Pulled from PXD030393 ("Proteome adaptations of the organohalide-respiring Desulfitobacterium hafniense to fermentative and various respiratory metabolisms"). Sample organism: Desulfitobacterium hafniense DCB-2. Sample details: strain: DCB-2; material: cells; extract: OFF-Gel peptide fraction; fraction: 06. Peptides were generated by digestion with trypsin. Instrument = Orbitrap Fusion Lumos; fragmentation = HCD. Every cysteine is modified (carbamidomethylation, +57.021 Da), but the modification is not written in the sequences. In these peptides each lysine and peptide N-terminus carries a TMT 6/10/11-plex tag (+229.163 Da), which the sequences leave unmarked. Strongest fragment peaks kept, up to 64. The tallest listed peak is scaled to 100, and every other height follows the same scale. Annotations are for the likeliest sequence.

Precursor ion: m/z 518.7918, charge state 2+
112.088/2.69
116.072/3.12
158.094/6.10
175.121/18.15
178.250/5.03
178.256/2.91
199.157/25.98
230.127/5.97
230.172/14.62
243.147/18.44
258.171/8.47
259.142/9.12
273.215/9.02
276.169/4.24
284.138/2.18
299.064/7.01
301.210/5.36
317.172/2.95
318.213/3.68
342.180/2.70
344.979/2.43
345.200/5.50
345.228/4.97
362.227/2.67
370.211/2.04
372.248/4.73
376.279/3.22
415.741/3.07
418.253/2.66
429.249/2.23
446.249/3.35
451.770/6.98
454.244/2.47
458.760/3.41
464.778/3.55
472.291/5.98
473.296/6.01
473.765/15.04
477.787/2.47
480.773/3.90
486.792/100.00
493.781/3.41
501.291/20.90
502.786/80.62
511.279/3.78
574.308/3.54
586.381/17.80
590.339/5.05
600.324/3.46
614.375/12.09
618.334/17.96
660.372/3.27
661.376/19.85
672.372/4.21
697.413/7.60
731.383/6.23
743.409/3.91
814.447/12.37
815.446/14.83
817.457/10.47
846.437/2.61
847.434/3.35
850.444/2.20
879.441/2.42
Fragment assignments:
* 112.088 = R-NH3 immonium
* 158.094 = y1-NH3
* 175.121 = y1
* 230.172 = tag ion
* 259.142 = y2-NH3
* 273.215 = a1
* 276.169 = y2
* 301.210 = b1
* 372.248 = b2
* 472.291 = y4-CH4SO
* 473.296 = a3
* 486.792 = p-CH4SO 2+
* 501.291 = b3
* 586.381 = a4
* 614.375 = b4
* 672.372 = y6-CH4SO
* 697.413 = b5-CH4SO
* 743.409 = b5-H2O
Call: AAEIM[Oxidation]TR
ID confidence: high, 99%
PTMs: oxidation on M5
Calculated monoisotopic mass: 1035.5586 Da
From protein: Circadian input-output histidine kinase CikA (Dhaf_4541, B8FWP4)
Organism: Desulfitobacterium hafniense